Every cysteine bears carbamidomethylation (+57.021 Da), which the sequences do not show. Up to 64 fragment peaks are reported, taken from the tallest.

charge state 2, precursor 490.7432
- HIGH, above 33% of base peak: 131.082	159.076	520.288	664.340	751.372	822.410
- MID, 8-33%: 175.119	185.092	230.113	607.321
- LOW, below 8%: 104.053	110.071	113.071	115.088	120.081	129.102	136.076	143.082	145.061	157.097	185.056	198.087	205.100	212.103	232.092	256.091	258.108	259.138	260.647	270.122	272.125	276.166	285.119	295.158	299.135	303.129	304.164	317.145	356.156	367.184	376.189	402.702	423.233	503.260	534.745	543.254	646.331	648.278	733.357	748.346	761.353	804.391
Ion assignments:
y1 +R 175.119
y2 +T 276.166
y3 +F 423.233
y4 +P 520.288
y5 +S 607.321
y5²⁺ 304.164
y6 +G 664.340
y7 +S 751.372
y7²⁺ 376.189
y8 +A 822.410
b2 +SA 159.076
b3 +A 230.113
b4 +S 317.145
y2-NH3 259.138
y4-NH3 503.260
y5-H2O²⁺ 295.158
y6-H2O 646.331
y7-H2O 733.357
y7-H2O²⁺ 367.184
y8-H2O 804.391
y8-H2O²⁺ 402.702
b3-H2O 212.103
b4-H2O 299.135
b5-H2O 356.156
a2 131.082
int. AA-CO 115.088
int. AA 143.082
int. SG 145.061
int. SP-CO 157.097
int. SP 185.092
int. SGS 232.092
int. ASGS 303.129
Imm-F 120.081
Top candidate: SAASGSPFTR
How sure: 0.99
Other possibilities: none found
Mods: none; Formula: C41H65N13O15; Error: -0.5 ppm; Share of listed intensity explained: 91%; Backbone bonds with an ion: 8 of 9; Measured neutral mass: 979.472 Da; Residues the ladder does not order: S1-A2

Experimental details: Taxon: Toxoplasma gondii RH. Protease used: trypsin. The spectra were recorded on Q Exactive.